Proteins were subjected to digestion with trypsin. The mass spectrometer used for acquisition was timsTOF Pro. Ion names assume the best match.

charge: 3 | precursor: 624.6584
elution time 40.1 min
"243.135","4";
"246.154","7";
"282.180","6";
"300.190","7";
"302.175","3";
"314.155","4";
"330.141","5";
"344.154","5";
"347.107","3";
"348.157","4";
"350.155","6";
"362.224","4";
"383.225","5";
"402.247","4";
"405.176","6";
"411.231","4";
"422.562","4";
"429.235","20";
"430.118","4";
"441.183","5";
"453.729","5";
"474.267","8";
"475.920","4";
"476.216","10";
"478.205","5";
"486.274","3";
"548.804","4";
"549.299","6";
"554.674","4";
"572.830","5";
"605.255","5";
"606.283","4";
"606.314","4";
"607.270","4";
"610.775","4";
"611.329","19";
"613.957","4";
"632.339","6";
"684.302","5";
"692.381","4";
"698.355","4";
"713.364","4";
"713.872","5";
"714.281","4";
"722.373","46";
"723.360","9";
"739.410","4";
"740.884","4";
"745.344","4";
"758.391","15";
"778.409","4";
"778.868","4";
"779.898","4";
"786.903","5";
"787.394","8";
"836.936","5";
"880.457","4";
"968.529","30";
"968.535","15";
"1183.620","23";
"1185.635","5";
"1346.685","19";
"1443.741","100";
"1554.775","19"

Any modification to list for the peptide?
Modifications to report: none.

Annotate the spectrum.
y(2) +AR: 246.154
y(4) +LD: 474.267
y(5) +H: 611.329
y(6) +F: 758.391
y(8) +PL: 968.529
y(10)^2+ +GA: 548.804
y(11) +S: 1183.620
y(12) +Y: 1346.685
y(13) +P: 1443.741
y(13)^2+: 722.373
y(14)^2+ +E: 786.903
b(3) +LSV: 300.190
b(4) +E: 429.235
y(3)-NH3: 344.154
y(13)-H2O^2+: 713.364
y(14)-H2O: 1554.775
b(3)-H2O: 282.180
int PYS: 348.157
int PYSG: 405.176
int PYSGA: 476.216
y(13)-H2O^2+ M+1: 713.872

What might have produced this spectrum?
1. LSVEPYSGAPLFHLDAR (99%)